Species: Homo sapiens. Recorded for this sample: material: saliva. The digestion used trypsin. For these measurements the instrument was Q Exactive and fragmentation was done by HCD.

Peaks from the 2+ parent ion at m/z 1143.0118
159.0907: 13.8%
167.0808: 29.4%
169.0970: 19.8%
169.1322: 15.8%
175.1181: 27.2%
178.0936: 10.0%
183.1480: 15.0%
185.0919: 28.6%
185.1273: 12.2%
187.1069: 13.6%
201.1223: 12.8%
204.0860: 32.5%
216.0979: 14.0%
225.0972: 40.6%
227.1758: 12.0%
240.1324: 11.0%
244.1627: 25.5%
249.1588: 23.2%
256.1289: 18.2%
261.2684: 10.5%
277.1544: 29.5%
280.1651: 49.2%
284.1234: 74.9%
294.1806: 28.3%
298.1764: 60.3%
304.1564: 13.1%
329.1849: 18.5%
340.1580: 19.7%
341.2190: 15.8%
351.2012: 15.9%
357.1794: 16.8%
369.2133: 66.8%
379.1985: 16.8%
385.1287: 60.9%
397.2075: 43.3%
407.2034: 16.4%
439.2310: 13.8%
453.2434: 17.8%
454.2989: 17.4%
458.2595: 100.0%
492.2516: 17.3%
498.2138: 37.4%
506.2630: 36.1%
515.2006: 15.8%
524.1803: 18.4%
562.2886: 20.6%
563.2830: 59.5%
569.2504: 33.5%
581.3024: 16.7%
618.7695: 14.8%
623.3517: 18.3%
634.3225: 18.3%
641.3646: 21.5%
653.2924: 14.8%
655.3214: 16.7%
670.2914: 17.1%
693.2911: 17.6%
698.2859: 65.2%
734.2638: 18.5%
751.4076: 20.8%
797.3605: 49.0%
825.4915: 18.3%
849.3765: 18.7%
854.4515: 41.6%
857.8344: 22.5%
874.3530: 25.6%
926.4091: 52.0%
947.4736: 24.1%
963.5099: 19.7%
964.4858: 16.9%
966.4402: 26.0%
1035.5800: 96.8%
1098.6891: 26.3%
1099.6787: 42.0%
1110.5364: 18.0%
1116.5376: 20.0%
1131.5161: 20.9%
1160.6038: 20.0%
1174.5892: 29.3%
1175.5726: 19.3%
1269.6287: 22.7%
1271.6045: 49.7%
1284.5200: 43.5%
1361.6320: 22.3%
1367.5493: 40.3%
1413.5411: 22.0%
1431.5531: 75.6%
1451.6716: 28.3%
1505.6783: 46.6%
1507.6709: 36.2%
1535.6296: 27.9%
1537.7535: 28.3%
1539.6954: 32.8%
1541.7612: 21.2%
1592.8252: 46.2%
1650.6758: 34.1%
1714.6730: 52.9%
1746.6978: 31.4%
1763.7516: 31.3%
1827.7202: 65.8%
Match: SHC(cam)IAEVENDEM(ox)PADLPSLAA 99%
Mods: carbamidomethylation on C3 and oxidation on M12 | Chemical formula: C94H149N25O37S2 | Calculated mass: 2283.9988 Da | Precursor mass error: +4.5 ppm | Source protein: Albumin (ALB, P02768) | Protein positions: 311-331 | Species: Homo sapiens | Peptide ends: one end was not made by the enzyme | Residues whose order the peaks leave open: S1-H2, N9-E11, P13-D15, P17-A21
What each peak is: 458.2595 = y5 | 1431.5531 = b12 | 284.1234 = internal PAD | 369.2133 = internal PSLA | 1827.7202 = b16 | 698.2859 = b6 | 385.1287 = b3 | 298.1764 = internal LPS | 1714.6730 = b15 | 926.4091 = b8 | 280.1651 = internal LPS-18 | 797.3605 = b7 | 1284.5200 = b11 | 397.2075 = internal PADL | 854.4515 = y9 | 225.0972 = b2 | 1367.5493 = b12-64 | 498.2138 = b4 | 1650.6758 = b15-64 | 569.2504 = b5 | 1763.7516 = b16-64 | 857.8344 = b15(2+) | 1413.5411 = b12-18